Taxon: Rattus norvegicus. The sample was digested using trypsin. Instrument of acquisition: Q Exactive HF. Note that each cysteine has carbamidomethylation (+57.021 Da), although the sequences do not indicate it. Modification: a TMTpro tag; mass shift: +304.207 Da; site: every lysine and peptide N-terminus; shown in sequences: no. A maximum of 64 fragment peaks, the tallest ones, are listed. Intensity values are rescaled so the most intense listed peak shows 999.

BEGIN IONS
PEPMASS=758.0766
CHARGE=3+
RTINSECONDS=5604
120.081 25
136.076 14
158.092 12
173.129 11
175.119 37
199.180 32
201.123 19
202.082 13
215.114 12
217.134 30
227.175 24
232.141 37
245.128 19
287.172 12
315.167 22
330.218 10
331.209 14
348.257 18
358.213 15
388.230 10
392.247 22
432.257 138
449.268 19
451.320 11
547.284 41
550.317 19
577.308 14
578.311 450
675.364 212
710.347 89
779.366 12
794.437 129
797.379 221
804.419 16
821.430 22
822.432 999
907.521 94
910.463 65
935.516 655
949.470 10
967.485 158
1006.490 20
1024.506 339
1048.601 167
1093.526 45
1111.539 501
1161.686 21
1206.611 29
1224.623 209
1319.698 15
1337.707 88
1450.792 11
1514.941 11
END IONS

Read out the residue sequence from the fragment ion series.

The precursor, m/z 758.0766 with charge state 3+, has neutral mass 2271.208 Da.

With water plus a proton (19.018) as the starting point, the y ladder from the C-terminus reads:
y1 175.119: +156.101 = R
y2 232.141: +57.022 = G
y3 331.209: +99.068 = V
y4 432.257: +101.048 = T
y5 547.284: +115.027 = D
y6 710.347: +163.063 = Y
y7 797.379: +87.032 = S
y8 910.463: +113.084 = L/I
y9 967.485: +57.022 = G
y10 1024.506: +57.021 = G
y11 1111.539: +87.033 = S
y12 1224.623: +113.084 = L/I
y13 1337.707: +113.084 = L/I
y14 1450.792: +113.085 = L/I
From the final y ion to the full peptide (MH+): 821.42 = a gap, not read here

b ions in order from the N-terminus, measured from a proton (1.007):
b1 392.247: +391.240 = S with the terminal +304.21
b2 449.268: +57.021 = G
b3 578.311: +129.043 = E
b4 675.364: +97.053 = P
b5 822.432: +147.068 = F
b6 935.516: +113.084 = L/I
b7 1048.601: +113.085 = L/I
b8 1161.686: +113.085 = L/I

SGEPFIILSGGLSYDTVGR, calculated mass 2271.207 Da, is the peptide that was matched. Note that the steps do not separate L from I.

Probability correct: 99%
Peak annotations:
imm F: 120.081
imm Y: 136.076
y1-NH3: 158.092
internal-LS-CO: 173.129
y1: 175.119
internal-II-CO: 199.180
internal-LS: 201.123
internal-SGG: 202.082
y2-NH3: 215.114
internal-PF-CO: 217.134
internal-II: 227.175
y2: 232.141
internal-PF: 245.128
internal-LSGG: 315.167
y3: 331.209
internal-PFI: 358.213
b1: 392.247
y4: 432.257
b2: 449.268
y5: 547.284
a3: 550.317
b3: 578.311
b4: 675.364
y6: 710.347
y7-H2O: 779.366
a5: 794.437
y7: 797.379
b5-H2O: 804.419
b5: 822.432
a6: 907.521
y8: 910.463
b6: 935.516
y9-H2O: 949.470
y9: 967.485
y10-H2O: 1006.490
y10: 1024.506
b7: 1048.601
y11-H2O: 1093.526
y11: 1111.539
b8: 1161.686
y12-H2O: 1206.611
y12: 1224.623
y13-H2O: 1319.698
y13: 1337.707
y14: 1450.792